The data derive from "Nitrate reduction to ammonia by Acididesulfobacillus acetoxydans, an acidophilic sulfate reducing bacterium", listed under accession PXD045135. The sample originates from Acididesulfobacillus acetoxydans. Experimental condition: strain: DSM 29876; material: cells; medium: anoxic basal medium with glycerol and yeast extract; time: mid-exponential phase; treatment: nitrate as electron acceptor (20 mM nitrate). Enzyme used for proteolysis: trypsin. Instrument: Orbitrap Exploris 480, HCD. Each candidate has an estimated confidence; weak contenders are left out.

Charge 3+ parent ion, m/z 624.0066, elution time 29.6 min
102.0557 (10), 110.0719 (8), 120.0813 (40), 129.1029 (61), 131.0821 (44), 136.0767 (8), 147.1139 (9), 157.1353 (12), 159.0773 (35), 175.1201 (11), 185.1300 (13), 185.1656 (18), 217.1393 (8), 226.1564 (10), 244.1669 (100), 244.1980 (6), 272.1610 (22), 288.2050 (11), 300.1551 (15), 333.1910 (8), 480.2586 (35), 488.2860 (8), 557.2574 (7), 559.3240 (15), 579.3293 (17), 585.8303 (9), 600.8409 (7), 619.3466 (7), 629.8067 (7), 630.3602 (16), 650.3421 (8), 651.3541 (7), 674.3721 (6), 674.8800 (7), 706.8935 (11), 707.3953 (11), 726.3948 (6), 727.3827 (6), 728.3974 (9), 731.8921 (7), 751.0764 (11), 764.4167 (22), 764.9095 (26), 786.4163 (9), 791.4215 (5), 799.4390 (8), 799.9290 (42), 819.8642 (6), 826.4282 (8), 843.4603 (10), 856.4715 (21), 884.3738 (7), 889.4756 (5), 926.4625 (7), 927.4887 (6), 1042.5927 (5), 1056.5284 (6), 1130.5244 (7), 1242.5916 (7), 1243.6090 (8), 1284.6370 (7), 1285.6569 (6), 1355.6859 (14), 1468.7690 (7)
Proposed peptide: SALADLEGAAKGSDNLIPK (0.99)
Elemental formula: C80H136N22O29 | Monoisotopic mass: 1868.9844 Da | Explained intensity: 49% | Cleavages seen: 9 of 18 | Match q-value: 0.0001 | Species: Acididesulfobacillus acetoxydans | Precursor neutral mass: 1868.998 Da
Assignments:
m/z 102.0557: E immonium
m/z 129.1029: y1-18
m/z 131.0821: a2
m/z 147.1139: y1
m/z 159.0773: b2
m/z 226.1564: y2-18
m/z 244.1669: y2
m/z 272.1610: b3
m/z 300.1551: internal LAD
m/z 585.8303: y12^2
m/z 706.8935: y14^2
m/z 707.3953: y14^2 13C
m/z 764.4167: y15^2
m/z 791.4215: y16-17^2
m/z 799.9290: y16^2
m/z 826.4282: y8-17
m/z 843.4603: y8
m/z 856.4715: y17^2
m/z 1042.5927: y10